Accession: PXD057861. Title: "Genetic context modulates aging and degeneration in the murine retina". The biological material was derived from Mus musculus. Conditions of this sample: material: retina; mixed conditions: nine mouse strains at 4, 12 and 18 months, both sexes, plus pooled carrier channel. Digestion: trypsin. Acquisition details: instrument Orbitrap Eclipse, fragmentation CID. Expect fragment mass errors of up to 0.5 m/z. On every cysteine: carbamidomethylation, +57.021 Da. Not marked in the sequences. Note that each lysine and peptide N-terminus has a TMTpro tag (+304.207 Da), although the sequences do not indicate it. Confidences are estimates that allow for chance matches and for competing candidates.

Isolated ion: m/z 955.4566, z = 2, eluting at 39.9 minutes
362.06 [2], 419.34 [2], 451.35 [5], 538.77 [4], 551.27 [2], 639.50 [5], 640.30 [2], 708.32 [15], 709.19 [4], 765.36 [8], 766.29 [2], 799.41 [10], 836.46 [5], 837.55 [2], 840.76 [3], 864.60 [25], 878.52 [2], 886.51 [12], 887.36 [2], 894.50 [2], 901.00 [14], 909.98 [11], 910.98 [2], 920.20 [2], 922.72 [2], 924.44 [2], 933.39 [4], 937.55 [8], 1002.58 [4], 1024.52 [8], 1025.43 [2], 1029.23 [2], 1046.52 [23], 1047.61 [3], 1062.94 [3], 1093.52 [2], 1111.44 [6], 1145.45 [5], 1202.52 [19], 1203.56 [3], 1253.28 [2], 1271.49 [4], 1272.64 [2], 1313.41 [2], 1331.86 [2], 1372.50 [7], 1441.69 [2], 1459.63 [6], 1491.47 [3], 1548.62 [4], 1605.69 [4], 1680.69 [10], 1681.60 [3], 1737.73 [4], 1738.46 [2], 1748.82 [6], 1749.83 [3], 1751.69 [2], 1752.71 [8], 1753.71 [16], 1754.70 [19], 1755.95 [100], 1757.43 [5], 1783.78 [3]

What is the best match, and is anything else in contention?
{"GGCEGVCSCTSK": "99%"}

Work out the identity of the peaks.
419.34 b2, 451.35 y1, 551.27 a3, 639.50 y3, 708.32 b4, 709.19 b4 13C, 765.36 b5, 766.29 b5 13C, 799.41 y4, 836.46 a6, 864.60 b6, 886.51 y5, 887.36 y5 13C, 1024.52 b7, 1025.43 b7 13C, 1046.52 y6, 1047.61 y6 13C, 1093.52 b8-H2O, 1111.44 b8, 1145.45 y7, 1202.52 y8, 1203.56 y8 13C, 1271.49 b9, 1272.64 b9 13C, 1372.50 b10, 1441.69 b11-H2O, 1459.63 b11, 1548.62 y11

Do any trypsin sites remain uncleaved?
Count: 0.

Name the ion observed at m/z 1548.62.
The signal at m/z 1548.62 corresponds to y11, namely the last 11 residues (GCEGVCSCTSK), charge 1+.